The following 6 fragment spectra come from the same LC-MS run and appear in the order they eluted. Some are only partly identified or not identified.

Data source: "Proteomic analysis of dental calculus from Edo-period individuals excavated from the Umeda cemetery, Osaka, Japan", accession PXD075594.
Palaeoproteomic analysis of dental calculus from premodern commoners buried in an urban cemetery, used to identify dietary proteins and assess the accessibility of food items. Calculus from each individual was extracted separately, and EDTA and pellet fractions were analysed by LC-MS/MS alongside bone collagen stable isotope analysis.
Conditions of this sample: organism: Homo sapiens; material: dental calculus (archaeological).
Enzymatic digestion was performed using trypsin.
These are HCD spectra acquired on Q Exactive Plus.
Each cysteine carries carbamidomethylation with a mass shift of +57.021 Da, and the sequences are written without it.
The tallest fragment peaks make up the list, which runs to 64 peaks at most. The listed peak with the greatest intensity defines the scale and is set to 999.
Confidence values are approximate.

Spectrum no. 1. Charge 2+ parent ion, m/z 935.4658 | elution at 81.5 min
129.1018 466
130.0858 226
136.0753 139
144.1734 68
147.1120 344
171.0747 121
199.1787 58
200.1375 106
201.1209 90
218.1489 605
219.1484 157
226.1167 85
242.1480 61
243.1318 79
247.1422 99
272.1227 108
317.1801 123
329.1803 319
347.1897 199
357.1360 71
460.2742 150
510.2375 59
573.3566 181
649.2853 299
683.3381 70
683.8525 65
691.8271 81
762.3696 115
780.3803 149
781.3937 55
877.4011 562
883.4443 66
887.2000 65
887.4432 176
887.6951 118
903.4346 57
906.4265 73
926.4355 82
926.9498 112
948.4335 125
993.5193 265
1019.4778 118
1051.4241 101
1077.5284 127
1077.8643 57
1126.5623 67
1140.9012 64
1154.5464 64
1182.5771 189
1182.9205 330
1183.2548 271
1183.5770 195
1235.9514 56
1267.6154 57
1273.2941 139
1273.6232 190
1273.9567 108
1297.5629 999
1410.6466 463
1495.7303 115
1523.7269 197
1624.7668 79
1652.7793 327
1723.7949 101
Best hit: VFEETRDAAYN[+0.9840]IIEAK
Match probability: 0.98
Other possibilities: n/a
Modifications: deamidation on N11
Molecular formula: C83H128N20O29
Explained intensity: 65%
Order not shown by the fragments: V1-F2, E3-R6, Y10-N11
Identified fragments:
129.1018 466 y1-H2O
130.0858 226 y1-NH3
136.0753 139 imm. Y
144.1734 68 unassigned
147.1120 344 y1
171.0747 121 unassigned
199.1787 58 unassigned
200.1375 106 y2-H2O
201.1209 90 y2-NH3
218.1489 605 y2
219.1484 157 a2
226.1167 85 unassigned
242.1480 61 unassigned
243.1318 79 internal IE
247.1422 99 b2
272.1227 108 unassigned
317.1801 123 unassigned
329.1803 319 y3-H2O
347.1897 199 y3
357.1360 71 unassigned
460.2742 150 y4
510.2375 59 b9++
573.3566 181 y5
649.2853 299 b11++
683.3381 70 unassigned
683.8525 65 unassigned
691.8271 81 unassigned
762.3696 115 b6
780.3803 149 unassigned
781.3937 55 unassigned
877.4011 562 b7
883.4443 66 unassigned
887.2000 65 unassigned
887.4432 176 unassigned
887.6951 118 unassigned
903.4346 57 unassigned
906.4265 73 unassigned
926.4355 82 unassigned
926.9498 112 p-NH3++
948.4335 125 b8
993.5193 265 y9
1019.4778 118 b9
1051.4241 101 unassigned
1077.5284 127 unassigned
1077.8643 57 unassigned
1126.5623 67 unassigned
1140.9012 64 unassigned
1154.5464 64 unassigned
1182.5771 189 unassigned
1182.9205 330 unassigned
1183.2548 271 unassigned
1183.5770 195 unassigned
1235.9514 56 unassigned
1267.6154 57 unassigned
1273.2941 139 unassigned
1273.6232 190 unassigned
1273.9567 108 unassigned
1297.5629 999 b11
1410.6466 463 b12
1495.7303 115 a13
1523.7269 197 b13
1624.7668 79 a14
1652.7793 327 b14
1723.7949 101 b15

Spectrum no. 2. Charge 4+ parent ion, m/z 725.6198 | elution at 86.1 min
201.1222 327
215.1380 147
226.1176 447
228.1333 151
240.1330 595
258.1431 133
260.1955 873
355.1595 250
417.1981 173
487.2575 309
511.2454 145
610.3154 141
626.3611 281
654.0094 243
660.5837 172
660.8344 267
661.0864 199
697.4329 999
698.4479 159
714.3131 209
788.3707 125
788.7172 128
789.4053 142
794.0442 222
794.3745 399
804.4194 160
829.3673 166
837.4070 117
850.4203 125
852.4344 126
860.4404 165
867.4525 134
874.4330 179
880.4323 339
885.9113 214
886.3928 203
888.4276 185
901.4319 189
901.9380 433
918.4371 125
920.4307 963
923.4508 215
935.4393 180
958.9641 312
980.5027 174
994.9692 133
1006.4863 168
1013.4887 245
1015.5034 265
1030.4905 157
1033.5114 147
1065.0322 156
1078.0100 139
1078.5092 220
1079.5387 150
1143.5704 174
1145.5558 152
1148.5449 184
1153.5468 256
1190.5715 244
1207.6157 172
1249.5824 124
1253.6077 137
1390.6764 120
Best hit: EKPQEGVVIAAGPGRFDGDDRVPMDIK with an M+3 precursor
Match probability: 0.80
Other possibilities: EKPQ[+0.9840]EGVVIAAGPGRFDGDDRVPMDIK with an M+2 precursor (prob. 0.10)
A deamidated peptide is hard to tell from a heavier isotope of the unmodified one.
Identified fragments (best match):
201.1222 327 unassigned
215.1380 147 unassigned
226.1176 447 internal AGP
228.1333 151 unassigned
240.1330 595 b2-H2O
258.1431 133 b2
260.1955 873 y2
355.1595 250 internal PQE
417.1981 173 unassigned
487.2575 309 y8++
511.2454 145 internal PQEGV
610.3154 141 internal PQEGVV
626.3611 281 unassigned
654.0094 243 unassigned
660.5837 172 y25++++
660.8344 267 y25++++ isotope
661.0864 199 y25++++ 2nd isotope
697.4329 999 unassigned
698.4479 159 unassigned
714.3131 209 unassigned
788.3707 125 unassigned
788.7172 128 unassigned
789.4053 142 unassigned
794.0442 222 unassigned
794.3745 399 unassigned
804.4194 160 unassigned
829.3673 166 unassigned
837.4070 117 unassigned
850.4203 125 b8-NH3
852.4344 126 unassigned
860.4404 165 unassigned
867.4525 134 b8
874.4330 179 unassigned
880.4323 339 unassigned
885.9113 214 unassigned
886.3928 203 unassigned
888.4276 185 unassigned
901.4319 189 unassigned
901.9380 433 unassigned
918.4371 125 unassigned
920.4307 963 unassigned
923.4508 215 y17++
935.4393 180 unassigned
958.9641 312 y18++
980.5027 174 unassigned
994.9692 133 unassigned
1006.4863 168 unassigned
1013.4887 245 unassigned
1015.5034 265 y19++
1030.4905 157 unassigned
1033.5114 147 unassigned
1065.0322 156 y20++
1078.0100 139 unassigned
1078.5092 220 unassigned
1079.5387 150 unassigned
1143.5704 174 unassigned
1145.5558 152 y10
1148.5449 184 unassigned
1153.5468 256 unassigned
1190.5715 244 unassigned
1207.6157 172 y23++
1249.5824 124 unassigned
1253.6077 137 unassigned
1390.6764 120 unassigned

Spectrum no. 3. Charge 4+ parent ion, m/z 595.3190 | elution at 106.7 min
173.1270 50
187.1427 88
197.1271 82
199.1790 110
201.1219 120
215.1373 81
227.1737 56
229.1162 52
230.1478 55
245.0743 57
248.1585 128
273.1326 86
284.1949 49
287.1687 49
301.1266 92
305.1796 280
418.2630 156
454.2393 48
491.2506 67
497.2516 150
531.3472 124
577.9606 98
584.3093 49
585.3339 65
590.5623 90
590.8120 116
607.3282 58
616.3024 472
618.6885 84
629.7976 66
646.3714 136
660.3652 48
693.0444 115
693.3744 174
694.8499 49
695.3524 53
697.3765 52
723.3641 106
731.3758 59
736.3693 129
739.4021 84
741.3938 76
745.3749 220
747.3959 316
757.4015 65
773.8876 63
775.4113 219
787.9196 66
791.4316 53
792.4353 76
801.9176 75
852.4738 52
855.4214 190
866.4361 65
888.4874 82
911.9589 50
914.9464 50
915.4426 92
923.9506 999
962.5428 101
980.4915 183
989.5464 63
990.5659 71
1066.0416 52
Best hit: HYLERGDRFTITIEDILGTK with an M+1 precursor
Match probability: 0.99
Other possibilities: n/a
Modifications: none
Molecular formula: C106H169N29O33
Explained intensity: 77%
Order not shown by the fragments: L3-I11, T19-K20
Identified fragments:
173.1270 50 unassigned
187.1427 88 internal TI-CO
197.1271 82 internal TI-H2O
199.1790 110 internal IL-CO
201.1219 120 y4-NH3++
215.1373 81 internal TI
227.1737 56 internal IL
229.1162 52 internal DI
230.1478 55 y2-H2O
245.0743 57 internal ED
248.1585 128 y2
273.1326 86 a2
284.1949 49 internal ILG
287.1687 49 y3-H2O
301.1266 92 b2
305.1796 280 y3
418.2630 156 y4
454.2393 48 unassigned
491.2506 67 unassigned
497.2516 150 b12+++
531.3472 124 y5
577.9606 98 b14+++
584.3093 49 unassigned
585.3339 65 unassigned
590.5623 90 p-H2O++++
590.8120 116 p-NH3++++
607.3282 58 unassigned
616.3024 472 b15+++
618.6885 84 unassigned
629.7976 66 b10-NH3++
646.3714 136 y6
660.3652 48 unassigned
693.0444 115 y18+++
693.3744 174 y18+++ isotope
694.8499 49 b11++
695.3524 53 b11++ isotope
697.3765 52 unassigned
723.3641 106 unassigned
731.3758 59 unassigned
736.3693 129 b12-H2O++
739.4021 84 unassigned
741.3938 76 unassigned
745.3749 220 b12++
747.3959 316 y19+++
757.4015 65 y7-H2O
773.8876 63 unassigned
775.4113 219 y7
787.9196 66 unassigned
791.4316 53 unassigned
792.4353 76 unassigned
801.9176 75 b13++
852.4738 52 unassigned
855.4214 190 unassigned
866.4361 65 b14++
888.4874 82 unassigned
911.9589 50 unassigned
914.9464 50 b15-H2O++
915.4426 92 b15-NH3++
923.9506 999 b15++
962.5428 101 unassigned
980.4915 183 b16++
989.5464 63 y9
990.5659 71 unassigned
1066.0416 52 unassigned

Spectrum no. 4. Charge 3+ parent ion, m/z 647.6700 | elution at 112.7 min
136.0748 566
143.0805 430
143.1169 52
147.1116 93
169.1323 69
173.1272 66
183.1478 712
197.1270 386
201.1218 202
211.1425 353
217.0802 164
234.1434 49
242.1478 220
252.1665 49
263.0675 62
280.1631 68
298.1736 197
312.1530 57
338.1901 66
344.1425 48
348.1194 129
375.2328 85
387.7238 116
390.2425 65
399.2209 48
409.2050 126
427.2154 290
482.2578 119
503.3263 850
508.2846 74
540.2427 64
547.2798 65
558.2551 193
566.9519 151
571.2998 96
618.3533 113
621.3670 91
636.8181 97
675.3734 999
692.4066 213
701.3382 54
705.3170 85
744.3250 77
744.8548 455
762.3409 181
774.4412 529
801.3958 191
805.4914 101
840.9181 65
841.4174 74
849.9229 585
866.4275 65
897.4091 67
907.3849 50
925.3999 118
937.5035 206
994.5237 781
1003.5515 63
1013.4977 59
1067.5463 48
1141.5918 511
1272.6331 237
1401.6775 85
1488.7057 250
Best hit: AAVPLSEMFGYVGDLRSK with an M+1 precursor
Match probability: 0.99
Other possibilities: n/a
Modifications: none
Molecular formula: C87H138N22O26S
Explained intensity: 85%
Order not shown by the fragments: none
Identified fragments:
136.0748 566 imm. Y
143.0805 430 b2
143.1169 52 unassigned
147.1116 93 y1
169.1323 69 internal VP-CO
173.1272 66 internal LS-CO
183.1478 712 internal PL-CO
197.1270 386 internal VP
201.1218 202 internal LS
211.1425 353 internal PL
217.0802 164 internal SE
234.1434 49 y2
242.1478 220 b3
252.1665 49 y4++
263.0675 62 unassigned
280.1631 68 internal PLS-H2O
298.1736 197 internal PLS
312.1530 57 unassigned
338.1901 66 y6++
344.1425 48 unassigned
348.1194 129 internal SEM
375.2328 85 unassigned
387.7238 116 y7++
390.2425 65 y3
399.2209 48 unassigned
409.2050 126 unassigned
427.2154 290 internal PLSE
482.2578 119 unassigned
503.3263 850 y4
508.2846 74 unassigned
540.2427 64 unassigned
547.2798 65 unassigned
558.2551 193 internal PLSEM
566.9519 151 y15+++
571.2998 96 y10++
618.3533 113 y5
621.3670 91 unassigned
636.8181 97 y11++
675.3734 999 y6
692.4066 213 unassigned
701.3382 54 y12++
705.3170 85 internal PLSEMF
744.3250 77 unassigned
744.8548 455 y13++
762.3409 181 unassigned
774.4412 529 y7
801.3958 191 y14++
805.4914 101 unassigned
840.9181 65 y15-H2O++
841.4174 74 y15-NH3++
849.9229 585 y15++
866.4275 65 unassigned
897.4091 67 unassigned
907.3849 50 unassigned
925.3999 118 unassigned
937.5035 206 y8
994.5237 781 y9
1003.5515 63 unassigned
1013.4977 59 unassigned
1067.5463 48 unassigned
1141.5918 511 y10
1272.6331 237 y11
1401.6775 85 y12
1488.7057 250 y13

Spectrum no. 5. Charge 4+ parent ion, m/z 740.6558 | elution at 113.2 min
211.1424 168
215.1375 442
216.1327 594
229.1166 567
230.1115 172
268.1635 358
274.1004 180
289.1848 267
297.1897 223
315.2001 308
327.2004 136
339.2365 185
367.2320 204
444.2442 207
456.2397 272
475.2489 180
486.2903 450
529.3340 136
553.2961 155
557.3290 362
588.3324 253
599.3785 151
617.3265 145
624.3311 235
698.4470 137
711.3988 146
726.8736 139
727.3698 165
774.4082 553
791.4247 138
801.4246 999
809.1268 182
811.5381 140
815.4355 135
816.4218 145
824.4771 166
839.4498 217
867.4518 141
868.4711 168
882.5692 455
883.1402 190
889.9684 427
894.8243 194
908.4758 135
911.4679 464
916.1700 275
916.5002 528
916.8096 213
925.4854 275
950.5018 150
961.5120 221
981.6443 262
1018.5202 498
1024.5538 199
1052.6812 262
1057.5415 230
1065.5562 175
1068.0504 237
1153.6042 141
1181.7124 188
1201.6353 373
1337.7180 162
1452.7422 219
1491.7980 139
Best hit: SKVEIPGLVGEAPTKN[+0.9840]EALLHWIADAAK with an M+1 precursor
Match probability: 0.90
Other possibilities: n/a
Modifications: deamidation on N16
Molecular formula: C134H216N34O41
Explained intensity: 59%
Order not shown by the fragments: S1-K2, P6-G7, G10-E11, P13-K15, E17-L19, A24-D25, A26-K28
Identified fragments:
211.1424 168 internal IP
215.1375 442 unassigned
216.1327 594 b2
229.1166 567 internal VE
230.1115 172 unassigned
268.1635 358 internal IPG
274.1004 180 unassigned
289.1848 267 y3
297.1897 223 b3-H2O
315.2001 308 b3
327.2004 136 internal PTK
339.2365 185 unassigned
367.2320 204 internal PGLV
444.2442 207 b4
456.2397 272 y8++
475.2489 180 y5
486.2903 450 unassigned
529.3340 136 a5
553.2961 155 internal PGLVGE
557.3290 362 b5
588.3324 253 y6
599.3785 151 unassigned
617.3265 145 y17+++
624.3311 235 unassigned
698.4470 137 unassigned
711.3988 146 b7
726.8736 139 y13++
727.3698 165 y13++ isotope
774.4082 553 y7
791.4247 138 unassigned
801.4246 999 y23+++
809.1268 182 unassigned
811.5381 140 unassigned
815.4355 135 unassigned
816.4218 145 unassigned
824.4771 166 b8
839.4498 217 unassigned
867.4518 141 b17-NH3++
868.4711 168 unassigned
882.5692 455 unassigned
883.1402 190 unassigned
889.9684 427 y16++
894.8243 194 unassigned
908.4758 135 unassigned
911.4679 464 y8
916.1700 275 unassigned
916.5002 528 unassigned
916.8096 213 unassigned
925.4854 275 y17++
950.5018 150 unassigned
961.5120 221 unassigned
981.6443 262 unassigned
1018.5202 498 y19++
1024.5538 199 y9
1052.6812 262 unassigned
1057.5415 230 unassigned
1065.5562 175 unassigned
1068.0504 237 y20++
1153.6042 141 unassigned
1181.7124 188 unassigned
1201.6353 373 y23++
1337.7180 162 y12
1452.7422 219 y13
1491.7980 139 unassigned

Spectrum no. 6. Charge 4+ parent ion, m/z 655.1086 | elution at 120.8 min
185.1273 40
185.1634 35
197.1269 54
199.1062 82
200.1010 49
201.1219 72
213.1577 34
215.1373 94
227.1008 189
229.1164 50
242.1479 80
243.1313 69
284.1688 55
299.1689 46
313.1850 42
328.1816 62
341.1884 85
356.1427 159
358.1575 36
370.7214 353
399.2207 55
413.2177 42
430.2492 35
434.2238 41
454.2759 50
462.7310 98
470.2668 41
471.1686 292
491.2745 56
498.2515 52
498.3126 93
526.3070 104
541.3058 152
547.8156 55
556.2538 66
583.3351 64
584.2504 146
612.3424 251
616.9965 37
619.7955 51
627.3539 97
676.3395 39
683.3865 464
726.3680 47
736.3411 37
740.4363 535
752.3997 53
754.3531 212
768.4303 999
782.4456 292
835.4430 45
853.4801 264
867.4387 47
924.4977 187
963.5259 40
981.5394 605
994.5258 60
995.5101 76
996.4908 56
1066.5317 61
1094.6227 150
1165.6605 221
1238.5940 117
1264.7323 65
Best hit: LEARQGIPEEDLVAIGAAVAASLGHK with an M+2 precursor
Match probability: 0.99
Other possibilities: n/a
Modifications: none
Molecular formula: C114H191N33O37
Explained intensity: 80%
Order not shown by the fragments: L1-E2, A3-R4, Q5-G6, P8-E9, E10-D11, G16-A17, H25-K26
Identified fragments:
185.1273 40 internal AI
185.1634 35 internal LV-CO
197.1269 54 unassigned
199.1062 82 internal PE-CO
200.1010 49 internal GAA
201.1219 72 internal SL
213.1577 34 internal LV
215.1373 94 a2
227.1008 189 internal PE
229.1164 50 internal DL
242.1479 80 internal AIG
243.1313 69 b2
284.1688 55 y2
299.1689 46 internal QGI
313.1850 42 internal AIGA
328.1816 62 b6++
341.1884 85 y3
356.1427 159 internal PEE
358.1575 36 internal EDL
370.7214 353 unassigned
399.2207 55 internal DLVA
413.2177 42 unassigned
430.2492 35 unassigned
434.2238 41 unassigned
454.2759 50 y4
462.7310 98 unassigned
470.2668 41 b4
471.1686 292 internal PEED
491.2745 56 y11++
498.2515 52 unassigned
498.3126 93 unassigned
526.3070 104 unassigned
541.3058 152 y5
547.8156 55 y12++
556.2538 66 unassigned
583.3351 64 y13++
584.2504 146 internal PEEDL
612.3424 251 y6
616.9965 37 unassigned
619.7955 51 b11++
627.3539 97 unassigned
676.3395 39 b12++
683.3865 464 y7
726.3680 47 unassigned
736.3411 37 unassigned
740.4363 535 a7
752.3997 53 b14-H2O++
754.3531 212 unassigned
768.4303 999 b7
782.4456 292 y8
835.4430 45 unassigned
853.4801 264 y9
867.4387 47 y18-NH3++
924.4977 187 y19++
963.5259 40 y11-H2O
981.5394 605 y11
994.5258 60 b9
995.5101 76 unassigned
996.4908 56 unassigned
1066.5317 61 unassigned
1094.6227 150 y12
1165.6605 221 y13
1238.5940 117 b11
1264.7323 65 y14